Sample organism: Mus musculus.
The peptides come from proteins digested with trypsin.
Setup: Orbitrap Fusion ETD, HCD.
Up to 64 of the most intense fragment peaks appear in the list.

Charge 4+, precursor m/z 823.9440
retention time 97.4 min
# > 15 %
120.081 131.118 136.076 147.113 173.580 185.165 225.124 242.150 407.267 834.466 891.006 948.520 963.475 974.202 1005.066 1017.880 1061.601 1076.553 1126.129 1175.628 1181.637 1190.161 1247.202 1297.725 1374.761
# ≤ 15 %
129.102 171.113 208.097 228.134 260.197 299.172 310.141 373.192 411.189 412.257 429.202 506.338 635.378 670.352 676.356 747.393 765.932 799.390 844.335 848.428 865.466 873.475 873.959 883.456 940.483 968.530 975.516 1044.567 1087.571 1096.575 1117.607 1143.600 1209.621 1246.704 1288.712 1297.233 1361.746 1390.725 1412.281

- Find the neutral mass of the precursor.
  3291.747 Da. Working: subtract the proton mass 1.00728 from the m/z, then multiply by 4.

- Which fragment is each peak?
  {"b_2": 242.150, "y_25(3+)": 974.202, "b_2-NH3": 225.124, "F immonium": 120.081, "y_20(2+)": 1190.161, "y_18(2+)": 1061.601, "y_16(2+)": 948.520, "y_15(2+)": 891.006, "y_17(2+)": 1005.066, "y_22(2+) M+1": 1297.725, "y_19(2+)": 1126.129, "y_21(2+) M+1": 1247.202, "y_14(2+)": 834.466, "y_20-NH3(2+)": 1181.637, "y_1": 147.113, "y_3": 407.267, "y_26(3+)": 1017.880, "y_12": 1374.761, "y_2": 260.197, "y_23(2+)": 1361.746, "y_22(2+)": 1297.233, "y_1-H2O": 129.102, "b_3": 373.192, "y_21(2+)": 1246.704, "y_4": 506.338, "int. PTET": 429.202, "y_22-NH3(2+)": 1288.712, "y_19-NH3(2+)": 1117.607, "y_13(2+)": 765.932, "y_24(2+)": 1412.281, "y_5": 635.378}

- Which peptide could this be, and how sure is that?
  IQMPTETLQELLDLHRPIESEAIEVFLK 0.99
Likely co-fragmented peptide: GVAALTSDPAVQAIVLDTASDVLDK, 3+, precursor 823.77. Ions: b_3 228.134, b_4 299.172, b_5 412.257, y_6 676.356, y_7 747.393, b_10 883.456, y_9 963.475, y_10 1076.553, y_11 1175.628